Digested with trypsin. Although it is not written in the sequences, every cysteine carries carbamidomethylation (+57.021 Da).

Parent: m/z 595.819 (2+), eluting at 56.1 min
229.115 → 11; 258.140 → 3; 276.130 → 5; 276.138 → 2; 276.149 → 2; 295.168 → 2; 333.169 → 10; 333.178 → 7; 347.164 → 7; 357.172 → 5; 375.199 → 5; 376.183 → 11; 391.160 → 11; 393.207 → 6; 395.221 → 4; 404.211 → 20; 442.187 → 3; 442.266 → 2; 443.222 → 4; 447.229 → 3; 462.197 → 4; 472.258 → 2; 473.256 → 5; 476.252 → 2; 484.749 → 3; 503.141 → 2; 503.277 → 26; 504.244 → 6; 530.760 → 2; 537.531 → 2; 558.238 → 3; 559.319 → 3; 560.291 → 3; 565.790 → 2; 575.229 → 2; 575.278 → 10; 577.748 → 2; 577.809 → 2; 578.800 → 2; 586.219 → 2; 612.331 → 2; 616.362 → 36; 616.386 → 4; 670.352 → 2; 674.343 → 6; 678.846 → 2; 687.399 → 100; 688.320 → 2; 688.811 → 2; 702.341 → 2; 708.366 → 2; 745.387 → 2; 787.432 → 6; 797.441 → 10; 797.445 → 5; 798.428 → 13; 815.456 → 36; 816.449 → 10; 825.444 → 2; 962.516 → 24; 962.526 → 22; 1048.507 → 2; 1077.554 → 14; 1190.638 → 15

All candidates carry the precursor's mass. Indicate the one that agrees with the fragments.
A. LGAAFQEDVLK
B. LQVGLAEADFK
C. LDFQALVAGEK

C, that is, LDFQALVAGEK. A count of matched b and y ions gives 1 for A, 1 for B and 13 for C.

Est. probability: 0.99
Matched peaks: 229.115 b2 | 258.140 y2-H2O | 276.130 int FQ | 276.149 y2 | 333.178 y3 | 357.172 int VAGE | 376.183 b3 | 391.160 int DFQ | 404.211 y4 | 462.197 int DFQA | 473.256 y9-NH3++ | 503.277 y5 | 504.244 b4 | 530.760 y10-NH3++ | 575.278 b5 | 616.362 y6 | 670.352 b6-H2O | 687.399 y7 | 787.432 b7 | 797.445 y8-H2O | 798.428 y8-NH3 | 815.456 y8 | 962.526 y9 | 1077.554 y10 | 1190.638 p